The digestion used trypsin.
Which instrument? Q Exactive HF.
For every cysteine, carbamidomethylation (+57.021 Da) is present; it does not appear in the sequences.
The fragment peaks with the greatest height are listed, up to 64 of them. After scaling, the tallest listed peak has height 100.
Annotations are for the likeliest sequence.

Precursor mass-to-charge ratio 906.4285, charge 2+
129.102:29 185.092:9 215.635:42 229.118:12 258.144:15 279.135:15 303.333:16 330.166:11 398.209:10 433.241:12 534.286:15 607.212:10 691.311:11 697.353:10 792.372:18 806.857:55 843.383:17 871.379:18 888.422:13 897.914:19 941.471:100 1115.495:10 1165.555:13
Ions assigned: 433.241: y4, 534.286: y5 +T, 697.353: y6 +Y, 941.471: y8 +PF, 1165.555: y10 +SH, 691.311: y12(2+) +SE, 792.372: y14(2+) +TT, 229.118: b2 +LD, 330.166: b3 +T, 871.379: b8, 1115.495: b10 +PF, 129.102: y1-H2O, 258.144: y2-NH3, 843.383: a8, 897.914: prec-NH3(2+)
Candidate: LDTTSESHPFYTGTQK [99%]
Precursor error: +2.8 ppm
Intensity explained: 65%
Bonds covered: 8 of 15